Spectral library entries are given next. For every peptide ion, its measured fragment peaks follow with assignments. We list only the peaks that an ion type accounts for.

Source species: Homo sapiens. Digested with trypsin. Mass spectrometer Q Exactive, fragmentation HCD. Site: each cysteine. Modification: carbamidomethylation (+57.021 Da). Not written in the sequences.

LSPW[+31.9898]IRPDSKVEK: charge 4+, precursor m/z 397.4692
201.124 531 b2
258.145 999 y2-H2O
276.155 470 y2
295.679 451 y5++
375.224 498 y3
462.917 904 y11+++
482.273 390 int. IRPD
536.312 706 y9++
636.836 460 y10-NH3++
645.347 856 y10++
797.392 757 int. PW[+31.9898]IRPD
ID confidence: strong